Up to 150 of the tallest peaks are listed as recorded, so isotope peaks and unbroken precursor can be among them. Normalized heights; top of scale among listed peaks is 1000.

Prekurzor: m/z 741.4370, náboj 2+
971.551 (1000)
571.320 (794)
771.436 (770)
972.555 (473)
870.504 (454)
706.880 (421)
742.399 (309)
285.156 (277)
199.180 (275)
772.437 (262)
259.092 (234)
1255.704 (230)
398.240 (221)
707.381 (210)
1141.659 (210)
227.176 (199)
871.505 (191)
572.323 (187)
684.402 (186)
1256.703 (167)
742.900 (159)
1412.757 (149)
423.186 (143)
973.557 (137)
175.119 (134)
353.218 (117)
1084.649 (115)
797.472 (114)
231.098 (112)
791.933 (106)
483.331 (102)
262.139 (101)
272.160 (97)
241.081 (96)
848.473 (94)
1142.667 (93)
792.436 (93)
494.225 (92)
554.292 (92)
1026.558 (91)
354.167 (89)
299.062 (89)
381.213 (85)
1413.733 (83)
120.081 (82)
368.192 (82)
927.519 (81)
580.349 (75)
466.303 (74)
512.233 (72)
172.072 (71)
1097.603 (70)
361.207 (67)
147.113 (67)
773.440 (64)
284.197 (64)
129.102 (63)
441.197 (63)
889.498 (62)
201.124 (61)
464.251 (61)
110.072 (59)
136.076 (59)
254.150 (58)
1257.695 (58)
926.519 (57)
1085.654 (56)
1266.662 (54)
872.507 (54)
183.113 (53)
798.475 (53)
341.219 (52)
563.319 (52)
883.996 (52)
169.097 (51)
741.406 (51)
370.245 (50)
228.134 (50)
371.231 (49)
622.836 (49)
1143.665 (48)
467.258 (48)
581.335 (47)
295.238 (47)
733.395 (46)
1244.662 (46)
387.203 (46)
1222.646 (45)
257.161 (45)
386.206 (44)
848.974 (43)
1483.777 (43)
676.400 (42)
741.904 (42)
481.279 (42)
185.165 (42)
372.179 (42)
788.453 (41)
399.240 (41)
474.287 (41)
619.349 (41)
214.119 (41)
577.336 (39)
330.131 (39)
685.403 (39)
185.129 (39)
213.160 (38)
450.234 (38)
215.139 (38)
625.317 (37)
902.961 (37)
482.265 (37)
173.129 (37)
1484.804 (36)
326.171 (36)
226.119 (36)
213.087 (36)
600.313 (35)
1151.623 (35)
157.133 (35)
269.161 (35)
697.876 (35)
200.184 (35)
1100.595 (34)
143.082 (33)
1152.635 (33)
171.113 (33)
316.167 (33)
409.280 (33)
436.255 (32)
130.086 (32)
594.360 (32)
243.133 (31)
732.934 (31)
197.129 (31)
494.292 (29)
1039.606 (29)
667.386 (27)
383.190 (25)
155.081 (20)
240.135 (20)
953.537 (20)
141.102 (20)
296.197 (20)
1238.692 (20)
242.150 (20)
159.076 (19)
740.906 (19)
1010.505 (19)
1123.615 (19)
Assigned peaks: 175.119 y1 +R | 571.320 y5 | 684.402 y6 +I | 771.436 y7 +S | 870.504 y8 +V | 971.551 y9 +T | 1141.659 y11 +GL | 1255.704 y12 +N | 227.176 b2 +IL | 341.219 b3 +N | 398.240 b4 +G | 554.292 y5-NH3 | 953.537 y9-H2O | 619.349 y12-H2O++ | 381.213 b4-NH3 | 494.292 b5-NH3 | 594.360 b6-H2O | 199.180 a2 | 370.245 a4 | 155.081 PG internal | 171.113 GL internal | 172.072 NG internal | 173.129 TV-CO internal | 183.113 TV-H2O internal | 197.129 LT-H2O internal | 201.124 TV internal | 215.139 LT internal | 228.134 LN internal | 243.133 LE internal | 254.150 GLT-H2O internal | 272.160 GLT internal | 285.156 LNG internal | 371.231 GLTV internal | 386.206 NGLT internal | 200.184 a2 M+1 | 399.240 b4 M+1 | 572.323 y5 M+1 | 685.403 y6 M+1 | 772.437 y7 M+1 | 773.440 y7 M+2 | 871.505 y8 M+1 | 872.507 y8 M+2 | 972.555 y9 M+1 | 973.557 y9 M+2 | 1142.667 y11 M+1 | 1143.665 y11 M+2 | 1256.703 y12 M+1
What it could be:
#1 ILNGLTVSIPGLER, 0.99
Elemental formula: C66H116N18O20; Explained intensity: 53%; Bond coverage: 9 of 13; Source protein: Coatomer subunit gamma-1 (COPG1, Q9Y678); Location: 547-560; Observed mass: 1480.859 Da; Order not fixed by the main ion series: P10-E13

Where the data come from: This one is from Homo sapiens. Spectra were acquired by HCD fragmentation.